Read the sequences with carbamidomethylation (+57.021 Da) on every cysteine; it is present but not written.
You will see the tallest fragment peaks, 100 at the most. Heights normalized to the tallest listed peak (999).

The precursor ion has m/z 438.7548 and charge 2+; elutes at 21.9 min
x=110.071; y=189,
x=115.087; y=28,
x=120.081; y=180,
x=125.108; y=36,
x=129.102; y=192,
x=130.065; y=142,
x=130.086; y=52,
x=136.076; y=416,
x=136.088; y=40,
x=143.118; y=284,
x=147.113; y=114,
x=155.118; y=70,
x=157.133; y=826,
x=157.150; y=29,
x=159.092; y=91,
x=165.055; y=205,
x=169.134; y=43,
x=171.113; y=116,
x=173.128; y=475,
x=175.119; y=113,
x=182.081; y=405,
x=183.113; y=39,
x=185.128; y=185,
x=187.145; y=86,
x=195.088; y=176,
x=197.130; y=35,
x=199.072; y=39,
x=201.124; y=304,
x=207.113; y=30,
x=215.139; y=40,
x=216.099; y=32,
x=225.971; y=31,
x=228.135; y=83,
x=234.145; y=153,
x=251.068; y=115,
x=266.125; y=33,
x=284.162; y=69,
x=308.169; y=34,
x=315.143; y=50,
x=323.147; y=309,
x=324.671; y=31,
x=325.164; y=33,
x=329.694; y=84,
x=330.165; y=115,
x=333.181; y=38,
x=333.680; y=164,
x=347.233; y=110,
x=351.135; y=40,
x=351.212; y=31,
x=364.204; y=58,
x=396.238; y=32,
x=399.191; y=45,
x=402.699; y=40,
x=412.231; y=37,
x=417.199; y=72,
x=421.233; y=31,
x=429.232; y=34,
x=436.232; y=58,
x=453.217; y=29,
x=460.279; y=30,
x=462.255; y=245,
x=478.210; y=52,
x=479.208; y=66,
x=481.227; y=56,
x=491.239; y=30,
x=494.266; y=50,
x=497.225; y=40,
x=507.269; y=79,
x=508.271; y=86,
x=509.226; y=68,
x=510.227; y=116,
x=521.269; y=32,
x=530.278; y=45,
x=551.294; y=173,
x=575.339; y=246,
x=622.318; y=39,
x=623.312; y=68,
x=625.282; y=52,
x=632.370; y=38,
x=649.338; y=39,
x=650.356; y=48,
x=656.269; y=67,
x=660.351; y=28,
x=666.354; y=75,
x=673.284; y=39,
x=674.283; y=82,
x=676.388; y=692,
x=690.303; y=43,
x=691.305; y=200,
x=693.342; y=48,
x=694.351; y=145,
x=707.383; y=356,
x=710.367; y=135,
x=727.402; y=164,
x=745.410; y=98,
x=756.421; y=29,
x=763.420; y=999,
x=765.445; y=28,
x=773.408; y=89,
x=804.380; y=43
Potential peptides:
  LSTLDLSK (confidence 99%)
Modified residues: none
Precursor error: -1.5 ppm
Share of listed intensity explained: 34%
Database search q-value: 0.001
Protein match: Ubiquinone biosynthesis protein COQ4 homolog, mitochondrial (COQ4, A0A8D2ZQK2)
Residues: 134-141
Residues the ladder does not order: none
Labelled peaks: 129.102 is y1-H2O+ | 130.086 is y1-NH3+ | 147.113 is y1+ | 173.128 is a2+ | 183.113 is b2-H2O+ | 201.124 is b2+ | 234.145 is y2+ | 284.162 is b3-H2O+ | 329.694 is y6-H2O++ | 330.165 is int TLD | 347.233 is y3+ | 417.199 is int STLD | 429.232 is int LDLS | 462.255 is y4+ | 530.278 is b5+ | 575.339 is y5+ | 676.388 is y6+ | 745.410 is y7-H2O+ | 763.420 is y7+

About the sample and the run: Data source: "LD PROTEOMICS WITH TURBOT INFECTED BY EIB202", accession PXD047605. The sample material stems from Scophthalmus maximus. Experimental condition: material: liver lipid droplets; time: 48 hours post-injection; treatment: PBS injection (control). Enzyme used for proteolysis: trypsin. The fragmentation method was HCD, and the measurements were made on Q Exactive HF.